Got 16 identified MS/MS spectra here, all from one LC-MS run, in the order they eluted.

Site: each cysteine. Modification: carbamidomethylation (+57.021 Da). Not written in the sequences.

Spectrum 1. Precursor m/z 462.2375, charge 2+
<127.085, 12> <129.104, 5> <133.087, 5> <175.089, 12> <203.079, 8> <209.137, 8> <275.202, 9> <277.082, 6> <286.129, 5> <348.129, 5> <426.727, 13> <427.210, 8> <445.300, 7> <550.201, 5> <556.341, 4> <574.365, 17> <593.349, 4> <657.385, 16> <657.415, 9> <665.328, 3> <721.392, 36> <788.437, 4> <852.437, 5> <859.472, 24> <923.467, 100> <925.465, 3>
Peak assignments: y5 at 574.365, y6 +M[Oxidation] at 721.392, y7 +M at 852.437, y7++ at 426.727, b5 at 550.201, y1-H2O at 129.104, y5-H2O at 556.341, y7-CH4SO at 788.437, a2 at 175.089
ID: AMM[Oxidation]EAVKK
P(correct): 0.98
Close rivals: n/a
Explained intensity: 31%
Bonds covered: 4 of 7
Organism: Helicobacter pylori

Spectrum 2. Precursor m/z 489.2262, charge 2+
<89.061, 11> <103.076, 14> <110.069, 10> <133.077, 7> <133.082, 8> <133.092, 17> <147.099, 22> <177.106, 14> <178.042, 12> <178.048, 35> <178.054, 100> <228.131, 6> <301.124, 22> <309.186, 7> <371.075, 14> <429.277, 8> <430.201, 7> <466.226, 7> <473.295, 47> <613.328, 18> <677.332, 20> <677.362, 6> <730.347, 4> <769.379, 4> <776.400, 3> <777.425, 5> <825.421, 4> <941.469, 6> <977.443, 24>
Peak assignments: y4 at 466.226, y6 +PN at 677.332, b2 +HY at 301.124, y6-CH4SO at 613.328, Imm-H at 110.069
ID: HYPNAM[Oxidation]TK
P(correct): 0.90
Close rivals: n/a
Explained intensity: 17%
Bonds covered: 2 of 7
Organism: Helicobacter pylori

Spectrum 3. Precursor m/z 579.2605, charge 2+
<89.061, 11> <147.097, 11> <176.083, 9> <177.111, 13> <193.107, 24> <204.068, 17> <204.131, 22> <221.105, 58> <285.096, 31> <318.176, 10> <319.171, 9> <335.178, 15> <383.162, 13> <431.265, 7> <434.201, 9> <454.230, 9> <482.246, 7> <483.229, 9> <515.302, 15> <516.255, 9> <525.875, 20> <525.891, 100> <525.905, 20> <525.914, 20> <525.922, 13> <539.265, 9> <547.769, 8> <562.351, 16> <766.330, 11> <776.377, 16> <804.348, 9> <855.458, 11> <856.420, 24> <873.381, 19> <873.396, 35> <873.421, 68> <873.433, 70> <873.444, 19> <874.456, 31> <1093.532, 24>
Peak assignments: y2 +GK at 204.131, y3 +M at 335.178, y8 at 776.377, y9 +P at 873.421, b2 +M[Oxidation]H at 285.096, b7 at 766.330, b2-CH4SO at 221.105
ID: M[Oxidation]HPGNNVGMGK
P(correct): 0.99
Close rivals: n/a
Explained intensity: 26%
Bonds covered: 5 of 10
Organism: Helicobacter pylori

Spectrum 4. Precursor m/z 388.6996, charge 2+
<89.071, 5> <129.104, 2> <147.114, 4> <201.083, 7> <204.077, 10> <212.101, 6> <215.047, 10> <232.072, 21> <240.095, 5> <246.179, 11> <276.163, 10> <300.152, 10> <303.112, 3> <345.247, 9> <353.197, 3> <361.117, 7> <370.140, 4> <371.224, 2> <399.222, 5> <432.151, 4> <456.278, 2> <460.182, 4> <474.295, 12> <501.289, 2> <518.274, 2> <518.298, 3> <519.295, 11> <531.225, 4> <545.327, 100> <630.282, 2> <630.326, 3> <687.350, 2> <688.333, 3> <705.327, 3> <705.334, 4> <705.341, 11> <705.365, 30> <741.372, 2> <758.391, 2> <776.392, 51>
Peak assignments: y1 +K at 147.114, y2 +V at 246.179, y3 +V at 345.247, y4 +E at 474.295, y5 +A at 545.327, y6 +C at 705.365, b2 +AC at 232.072, b3 +A at 303.112, b4 +E at 432.151, b5 +V at 531.225, b6 +V at 630.282, y4-H2O at 456.278, y6-H2O at 687.350, y6-NH3 at 688.333, a2 at 204.077, p at 776.392, internal-AEV at 300.152, internal-CAE at 361.117, internal-AEVV at 399.222, internal-CAEV at 460.182
ID: ACAEVVK
P(correct): 0.99
Close rivals: n/a
Explained intensity: 75%
Bonds covered: 6 of 6
Organism: Helicobacter pylori

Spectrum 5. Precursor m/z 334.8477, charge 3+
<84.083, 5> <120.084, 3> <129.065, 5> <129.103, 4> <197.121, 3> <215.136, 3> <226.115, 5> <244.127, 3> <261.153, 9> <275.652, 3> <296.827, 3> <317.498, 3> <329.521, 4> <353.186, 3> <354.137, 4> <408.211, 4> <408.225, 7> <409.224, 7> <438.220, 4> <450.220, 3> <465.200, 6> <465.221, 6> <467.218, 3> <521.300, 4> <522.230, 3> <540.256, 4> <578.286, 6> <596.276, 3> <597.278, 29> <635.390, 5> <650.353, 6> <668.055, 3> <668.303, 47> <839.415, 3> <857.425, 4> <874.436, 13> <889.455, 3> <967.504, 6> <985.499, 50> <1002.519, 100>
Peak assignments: y2 +NK at 261.153, y3 +F at 408.225, y4 +I at 521.300, y5 +E at 650.353, y7 +SH at 874.436, b3 +KSH at 353.186, y1-H2O at 129.103, y2-NH3 at 244.127, y7-NH3 at 857.425, b4-NH3 at 465.200, b5-NH3 at 578.286, b7-NH3 at 839.415
ID: KSHEIFNK
P(correct): 0.99
Close rivals: n/a
Explained intensity: 17%
Bonds covered: 5 of 7
Organism: Helicobacter pylori

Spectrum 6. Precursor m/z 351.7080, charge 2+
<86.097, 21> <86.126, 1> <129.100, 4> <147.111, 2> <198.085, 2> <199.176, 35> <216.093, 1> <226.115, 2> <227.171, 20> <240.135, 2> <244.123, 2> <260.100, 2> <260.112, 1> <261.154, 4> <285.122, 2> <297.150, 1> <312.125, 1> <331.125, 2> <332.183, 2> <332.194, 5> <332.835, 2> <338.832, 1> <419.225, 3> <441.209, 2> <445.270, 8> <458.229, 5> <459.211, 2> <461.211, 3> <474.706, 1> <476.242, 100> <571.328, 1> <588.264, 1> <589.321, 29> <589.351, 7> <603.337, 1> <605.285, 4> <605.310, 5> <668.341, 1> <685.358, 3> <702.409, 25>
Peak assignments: y1 +K at 147.111, y2 +N at 261.154, y3 +A at 332.194, y4 +S at 419.225, y5 +G at 476.242, y6 +L at 589.321, b2 +LL at 227.171, y1-H2O at 129.100, y2-NH3 at 244.123, y5-H2O at 458.229, y5-NH3 at 459.211, y6-H2O at 571.328, a2 at 199.176, p at 702.409, Imm-L/I at 86.097
ID: LLGSANK
P(correct): 0.99
Close rivals: n/a
Explained intensity: 81%
Bonds covered: 6 of 6
Organism: Helicobacter pylori

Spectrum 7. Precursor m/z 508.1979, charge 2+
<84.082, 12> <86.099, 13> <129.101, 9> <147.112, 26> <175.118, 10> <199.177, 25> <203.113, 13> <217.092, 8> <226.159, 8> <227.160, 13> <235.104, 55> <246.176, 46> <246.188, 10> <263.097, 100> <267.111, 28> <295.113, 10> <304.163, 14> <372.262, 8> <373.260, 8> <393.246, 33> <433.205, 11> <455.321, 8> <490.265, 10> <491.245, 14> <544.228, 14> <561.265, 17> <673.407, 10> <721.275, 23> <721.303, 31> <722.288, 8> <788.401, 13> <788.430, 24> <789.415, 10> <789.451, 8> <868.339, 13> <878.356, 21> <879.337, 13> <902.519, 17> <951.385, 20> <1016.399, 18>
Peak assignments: y1 +R at 175.118, y2 +E at 304.163, y3 +E at 433.205, y4 +Q at 561.265, y5 +C at 721.303, b2 +M[Oxidation]F at 295.113, y4-NH3 at 544.228
ID: M[Oxidation]FCQEER
P(correct): 0.90
Close rivals: n/a
Explained intensity: 14%
Bonds covered: 5 of 6
Organism: Helicobacter pylori

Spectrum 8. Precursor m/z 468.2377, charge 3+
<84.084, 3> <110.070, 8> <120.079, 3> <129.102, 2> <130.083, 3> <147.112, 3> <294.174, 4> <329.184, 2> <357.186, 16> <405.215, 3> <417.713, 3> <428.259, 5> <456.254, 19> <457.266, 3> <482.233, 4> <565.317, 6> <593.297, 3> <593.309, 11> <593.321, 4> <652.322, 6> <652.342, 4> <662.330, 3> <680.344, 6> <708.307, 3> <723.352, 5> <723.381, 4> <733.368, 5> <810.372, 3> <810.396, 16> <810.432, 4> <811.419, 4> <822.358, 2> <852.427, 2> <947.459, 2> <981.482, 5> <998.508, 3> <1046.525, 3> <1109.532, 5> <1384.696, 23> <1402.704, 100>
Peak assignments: y1 +K at 147.112, y5 at 652.322, y7 +SA at 810.396, y8 +H at 947.459, y9 +V at 1046.525, b3 +RAE at 357.186, b4 +V at 456.254, b5 +H at 593.321, b6 +S at 680.344, b8 +AT at 852.427, b9 +E at 981.482, b10 +Q at 1109.532, y1-H2O at 129.102, y3-NH3 at 405.215, b6-H2O at 662.330, b7-H2O at 733.368, b8-H2O++ at 417.713, b9-H2O++ at 482.233, a4 at 428.259, a5 at 565.317, p at 1402.704, Imm-H at 110.070, Imm-F at 120.079
ID: RAEVHSATEQFK
P(correct): 0.99
Close rivals: n/a
Explained intensity: 74%
Bonds covered: 9 of 11
Organism: Helicobacter pylori

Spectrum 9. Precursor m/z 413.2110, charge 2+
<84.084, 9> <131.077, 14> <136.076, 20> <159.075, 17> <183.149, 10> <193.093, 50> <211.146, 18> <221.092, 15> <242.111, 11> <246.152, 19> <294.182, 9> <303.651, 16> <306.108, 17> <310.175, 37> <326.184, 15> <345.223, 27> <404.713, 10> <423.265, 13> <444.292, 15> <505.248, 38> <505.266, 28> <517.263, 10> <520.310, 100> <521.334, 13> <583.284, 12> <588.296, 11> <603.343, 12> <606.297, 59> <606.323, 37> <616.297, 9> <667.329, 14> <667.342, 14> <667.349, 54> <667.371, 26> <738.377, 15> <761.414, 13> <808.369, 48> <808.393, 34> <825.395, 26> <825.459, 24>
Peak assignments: y2 +YK at 310.175, y3 +I at 423.265, y4 +P at 520.310, y5 +M[Oxidation] at 667.349, y6 +A at 738.377, b2 +SA at 159.075, b3 +M[Oxidation] at 306.108, y5-CH4SO at 603.343, b3-CH4SO at 242.111, Imm-Y at 136.076
ID: SAM[Oxidation]PIYK
P(correct): 0.99
Close rivals: n/a
Explained intensity: 32%
Bonds covered: 5 of 6
Organism: Helicobacter pylori

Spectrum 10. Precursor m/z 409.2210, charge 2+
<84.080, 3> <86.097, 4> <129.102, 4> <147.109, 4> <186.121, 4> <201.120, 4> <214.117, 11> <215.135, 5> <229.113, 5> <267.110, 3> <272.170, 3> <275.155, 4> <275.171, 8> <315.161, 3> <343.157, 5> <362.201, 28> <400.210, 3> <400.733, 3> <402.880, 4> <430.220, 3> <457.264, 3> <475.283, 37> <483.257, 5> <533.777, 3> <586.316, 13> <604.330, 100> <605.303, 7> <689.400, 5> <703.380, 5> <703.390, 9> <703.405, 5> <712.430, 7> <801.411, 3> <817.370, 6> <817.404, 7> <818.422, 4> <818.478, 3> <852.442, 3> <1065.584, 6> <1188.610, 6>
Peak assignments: y1 +K at 147.109, y3 +GA at 275.171, y4 +S at 362.201, y5 +I at 475.283, y6 +E at 604.330, y7 +V at 703.405, b3 +GGV at 214.117, b4 +E at 343.157, y1-H2O at 129.102, y2-NH3 at 201.120, y6-H2O at 586.316, a3 at 186.121, p-H2O++ at 400.210, Imm-K-NH3 at 84.080, Imm-L/I at 86.097
ID: GGVEISGAK
P(correct): 0.95
Close rivals: NVEITNK (confidence 0.05)
Explained intensity: 67%
Bonds covered: 6 of 8

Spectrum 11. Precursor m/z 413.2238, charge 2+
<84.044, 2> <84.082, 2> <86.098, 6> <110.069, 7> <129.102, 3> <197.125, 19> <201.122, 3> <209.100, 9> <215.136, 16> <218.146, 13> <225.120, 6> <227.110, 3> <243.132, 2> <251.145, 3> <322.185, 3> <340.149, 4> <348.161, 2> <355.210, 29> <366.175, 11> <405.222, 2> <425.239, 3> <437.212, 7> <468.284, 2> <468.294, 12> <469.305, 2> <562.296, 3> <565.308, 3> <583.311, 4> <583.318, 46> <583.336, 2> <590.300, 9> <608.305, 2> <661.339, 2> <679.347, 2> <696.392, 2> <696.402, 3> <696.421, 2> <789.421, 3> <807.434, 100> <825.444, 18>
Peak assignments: y2 +AK at 218.146, y3 +H at 355.210, y4 +I at 468.294, y5 +D at 583.318, y6 +L at 696.402, b2 +EL at 243.132, b5 +DIH at 608.305, b6 +A at 679.347, y1-H2O at 129.102, y2-NH3 at 201.122, y5-H2O at 565.308, b2-H2O at 225.120, b3-H2O at 340.149, b5-H2O at 590.300, b6-H2O at 661.339, a2 at 215.136, p at 825.444, internal-IHA at 322.185, internal-DIH at 366.175, internal-DIHA at 437.212, Imm-E-H2O at 84.044, Imm-L/I at 86.098, Imm-H at 110.069
ID: ELDIHAK
P(correct): 0.99
Close rivals: n/a
Explained intensity: 56%
Bonds covered: 6 of 6
Organism: Helicobacter pylori

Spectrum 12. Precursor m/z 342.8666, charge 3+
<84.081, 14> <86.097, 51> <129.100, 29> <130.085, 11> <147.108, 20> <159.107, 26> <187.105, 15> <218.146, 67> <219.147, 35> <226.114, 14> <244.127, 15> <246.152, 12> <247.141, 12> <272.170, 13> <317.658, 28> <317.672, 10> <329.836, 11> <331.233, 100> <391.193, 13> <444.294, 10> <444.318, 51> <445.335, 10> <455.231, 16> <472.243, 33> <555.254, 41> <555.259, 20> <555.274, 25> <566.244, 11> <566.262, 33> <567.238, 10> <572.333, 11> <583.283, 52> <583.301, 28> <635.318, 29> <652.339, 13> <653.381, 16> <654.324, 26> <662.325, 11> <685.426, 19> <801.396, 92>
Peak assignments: y2 +AK at 218.146, y3 +I at 331.233, y4 +L at 444.318, b2 +KD at 244.127, b4 +PN at 455.231, b5 +Q at 583.283, y1-H2O at 129.100, y1-NH3 at 130.085, b5-NH3 at 566.262, Imm-K-NH3 at 84.081, Imm-L/I at 86.097
ID: KDPNQLIAK
P(correct): 0.99
Close rivals: n/a
Explained intensity: 42%
Bonds covered: 5 of 8
Organism: Helicobacter pylori

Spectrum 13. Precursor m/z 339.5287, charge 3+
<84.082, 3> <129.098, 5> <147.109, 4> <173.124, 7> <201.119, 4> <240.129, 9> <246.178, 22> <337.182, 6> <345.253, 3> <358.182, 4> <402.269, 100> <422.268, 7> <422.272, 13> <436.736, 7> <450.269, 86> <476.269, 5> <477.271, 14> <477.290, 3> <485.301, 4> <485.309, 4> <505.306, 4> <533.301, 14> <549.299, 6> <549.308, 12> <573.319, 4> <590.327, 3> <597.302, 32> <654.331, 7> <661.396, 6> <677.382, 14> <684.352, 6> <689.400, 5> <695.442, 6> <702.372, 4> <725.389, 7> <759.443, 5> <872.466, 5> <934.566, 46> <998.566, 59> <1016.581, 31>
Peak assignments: y2 +VK at 246.178, y3 +V at 345.253, y4 +G at 402.269, y5 +M[Oxidation] at 549.308, y7 +PL at 759.443, y5-CH4SO at 485.309, y7-CH4SO at 695.442, b3-H2O at 337.182, b4-H2O at 450.269, b5-H2O at 597.302, b6-H2O at 654.331, p at 1016.581, internal-PLM[Oxidation] at 358.182, Imm-K-NH3 at 84.082
ID: EKPLM[Oxidation]GVVK
P(correct): 0.99
Close rivals: n/a
Explained intensity: 55%
Bonds covered: 5 of 8
Organism: Helicobacter pylori

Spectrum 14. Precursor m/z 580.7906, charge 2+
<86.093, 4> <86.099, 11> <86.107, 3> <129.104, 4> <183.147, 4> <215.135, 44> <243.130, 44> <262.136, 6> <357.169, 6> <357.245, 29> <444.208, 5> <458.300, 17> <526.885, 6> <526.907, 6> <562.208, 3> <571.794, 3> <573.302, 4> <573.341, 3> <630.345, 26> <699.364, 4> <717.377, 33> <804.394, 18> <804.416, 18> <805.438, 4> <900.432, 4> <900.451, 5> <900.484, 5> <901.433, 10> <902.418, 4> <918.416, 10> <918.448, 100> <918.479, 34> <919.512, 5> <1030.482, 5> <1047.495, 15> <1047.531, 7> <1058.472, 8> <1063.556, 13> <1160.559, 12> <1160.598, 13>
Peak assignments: y3 +PIK at 357.245, y4 +T at 458.300, y6 +GD at 630.345, y7 +S at 717.377, y8 +S at 804.416, y9 +N at 918.448, y10 +E at 1047.495, b2 +LE at 243.130, b4 +NS at 444.208, y7-H2O at 699.364, y9-H2O at 900.451, y9-NH3 at 901.433, y10-NH3 at 1030.482, a2 at 215.135, p-H2O++ at 571.794, Imm-L/I at 86.099
ID: LENSSGDTPIK
P(correct): 0.99
Close rivals: n/a
Explained intensity: 67%
Bonds covered: 7 of 10
Organism: Helicobacter pylori

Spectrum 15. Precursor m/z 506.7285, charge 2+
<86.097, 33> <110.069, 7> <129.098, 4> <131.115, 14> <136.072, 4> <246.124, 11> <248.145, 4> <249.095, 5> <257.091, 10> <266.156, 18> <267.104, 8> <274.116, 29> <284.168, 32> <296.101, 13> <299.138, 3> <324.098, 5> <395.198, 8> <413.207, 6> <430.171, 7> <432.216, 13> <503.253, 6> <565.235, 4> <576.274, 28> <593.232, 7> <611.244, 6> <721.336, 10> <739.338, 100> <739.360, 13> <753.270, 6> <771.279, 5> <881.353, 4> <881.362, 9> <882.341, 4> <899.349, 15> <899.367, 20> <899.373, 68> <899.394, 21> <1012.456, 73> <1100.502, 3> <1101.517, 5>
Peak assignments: y2 +HK at 284.168, y3 +E at 413.207, y4 +Y at 576.274, y5 +Y at 739.338, y6 +C at 899.373, b2 +IC at 274.116, y3-H2O at 395.198, y5-H2O at 721.336, y6-H2O at 881.362, y6-NH3 at 882.341, a2 at 246.124, p at 1012.456, internal-CY at 324.098, internal-YEH at 430.171, internal-YYEH at 593.232, Imm-L/I at 86.097, Imm-H at 110.069, Imm-Y at 136.072
ID: ICYYEHK
P(correct): 0.99
Close rivals: n/a
Explained intensity: 69%
Bonds covered: 5 of 6

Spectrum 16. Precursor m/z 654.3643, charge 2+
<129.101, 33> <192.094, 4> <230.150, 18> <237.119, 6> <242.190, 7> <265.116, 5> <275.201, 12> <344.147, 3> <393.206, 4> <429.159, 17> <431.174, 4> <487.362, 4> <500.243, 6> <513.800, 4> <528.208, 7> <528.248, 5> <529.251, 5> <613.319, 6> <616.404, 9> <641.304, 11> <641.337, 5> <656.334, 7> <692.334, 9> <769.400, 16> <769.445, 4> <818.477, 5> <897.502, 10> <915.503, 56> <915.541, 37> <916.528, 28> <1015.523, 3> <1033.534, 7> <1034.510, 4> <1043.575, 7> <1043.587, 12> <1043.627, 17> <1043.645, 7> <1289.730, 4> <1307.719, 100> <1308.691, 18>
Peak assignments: y4 at 487.362, y5 +E at 616.404, y7 +SD at 818.477, y8 +P at 915.503, y9 +K at 1043.627, b2 +YT at 265.116, b3 +K at 393.206, b6 +PSD at 692.334, b9 +EVL at 1033.534, y8-H2O at 897.502, y9-NH3++ at 513.800, b9-H2O at 1015.523, a2 at 237.119, p at 1307.719, internal-DEV at 344.147
ID: YTKPSDEVLKK
P(correct): 0.99
Close rivals: n/a
Explained intensity: 46%
Bonds covered: 6 of 10
Organism: Helicobacter pylori

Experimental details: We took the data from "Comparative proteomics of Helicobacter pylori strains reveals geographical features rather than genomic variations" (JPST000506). Conditions of this sample: organism: Helicobacter pylori. enzyme=trypsin.